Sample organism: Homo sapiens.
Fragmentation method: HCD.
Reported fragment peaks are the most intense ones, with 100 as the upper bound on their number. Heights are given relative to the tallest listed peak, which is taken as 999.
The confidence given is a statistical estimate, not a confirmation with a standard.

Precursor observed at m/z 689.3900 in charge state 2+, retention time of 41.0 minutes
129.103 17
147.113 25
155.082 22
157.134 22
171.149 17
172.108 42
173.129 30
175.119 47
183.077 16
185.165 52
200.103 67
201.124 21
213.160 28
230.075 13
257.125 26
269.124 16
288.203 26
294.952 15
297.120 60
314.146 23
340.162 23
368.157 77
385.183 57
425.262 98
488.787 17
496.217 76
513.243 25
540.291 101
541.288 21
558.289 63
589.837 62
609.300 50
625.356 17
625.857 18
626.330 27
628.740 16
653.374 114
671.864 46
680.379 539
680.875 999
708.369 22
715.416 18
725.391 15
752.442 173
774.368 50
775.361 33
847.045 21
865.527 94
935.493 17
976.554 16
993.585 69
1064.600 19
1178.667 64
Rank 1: QAGGAQIVIDHLR
Estimated probability: 90%
PTMs: none
Calculated mass: 1376.7524 Da
Intensity explained: 86%
Backbone bonds with an ion: 12 of 12
Protein: Rap1 GTPase-GDP dissociation stimulator 1 (RAP1GDS1, P52306)
Location: 129-141
Precursor neutral mass: 1376.765 Da
Residues the ladder does not order: none
Matched peaks: 172.108 is a2, 175.119 is y1, 183.077 is b2-NH3, 185.165 is internal IV-CO, 200.103 is b2, 213.160 is internal IV, 257.125 is b3, 288.203 is y2, 297.120 is b4-NH3, 314.146 is b4, 368.157 is b5-NH3, 385.183 is b5, 425.262 is y3, 488.787 is y8-NH3^2, 496.217 is b6-NH3, 513.243 is b6, 540.291 is y4, 589.837 is y11^2, 609.300 is b7-NH3, 625.356 is y12^2, 625.857 is y12^2 M+1, 626.330 is b7, 653.374 is y5, 680.379 is precursor-H2O^2, 680.875 is precursor-NH3^2, 708.369 is b8-NH3, 725.391 is b8, 752.442 is y6, 865.527 is y7, 935.493 is b10-H2O, 976.554 is y8-NH3, 993.585 is y8, 1178.667 is y11